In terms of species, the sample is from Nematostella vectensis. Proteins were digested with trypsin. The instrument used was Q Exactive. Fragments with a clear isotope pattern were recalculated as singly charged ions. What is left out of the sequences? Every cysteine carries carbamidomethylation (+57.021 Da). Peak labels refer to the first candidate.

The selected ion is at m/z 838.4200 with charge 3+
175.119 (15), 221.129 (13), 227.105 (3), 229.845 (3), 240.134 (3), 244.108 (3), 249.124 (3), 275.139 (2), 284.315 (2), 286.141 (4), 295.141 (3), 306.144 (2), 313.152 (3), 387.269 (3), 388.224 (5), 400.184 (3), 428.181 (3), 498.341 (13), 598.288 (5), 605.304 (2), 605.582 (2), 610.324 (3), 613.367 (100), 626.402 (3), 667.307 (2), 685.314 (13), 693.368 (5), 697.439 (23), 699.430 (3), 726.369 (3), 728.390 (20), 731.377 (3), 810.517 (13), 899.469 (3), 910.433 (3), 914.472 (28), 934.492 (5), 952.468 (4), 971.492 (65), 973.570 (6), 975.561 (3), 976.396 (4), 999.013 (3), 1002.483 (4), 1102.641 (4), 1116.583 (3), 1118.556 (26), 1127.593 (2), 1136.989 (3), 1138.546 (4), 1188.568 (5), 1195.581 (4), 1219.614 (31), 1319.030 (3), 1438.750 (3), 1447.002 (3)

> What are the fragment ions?
175.12  y1 +R
387.27  y3 +LV
613.37  y5 +PE
728.39  y6 +D
914.47  y7 +W
971.49  y8 +G
1118.56  y9 +F
1219.61  y10 +T
286.14  b3 +AVD
598.29  b6 +PSQ
685.31  b7 +S
952.47  b10 +PLG
1138.55  b11 +W
1195.58  b12 +G
667.31  b7-H2O
221.13  int. TF-CO
244.11  int. GW
249.12  int. TF
295.14  int. PSQ-H2O
306.14  int. TFG
313.15  int. PSQ
400.18  int. PSQS

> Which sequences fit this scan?
AVDPSQSPLGWGVTFGWDPELVR - 0.99

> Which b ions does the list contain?
b3, b6, b7, b10, b11 and b12.

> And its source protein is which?
Amidohydrolase 3 domain-containing protein (NEMVEDRAFT_v1g202708, A7RVE1), residues 107 to 129; the same sequence is also encoded elsewhere (other genes: 2).

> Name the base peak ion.
Ion: y5. m/z: 613.367. Corresponds to the last 5 residues (PELVR), charge 1+.

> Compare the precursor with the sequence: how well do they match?
The error is -0.2 ppm, given a calculated m/z of 838.4202.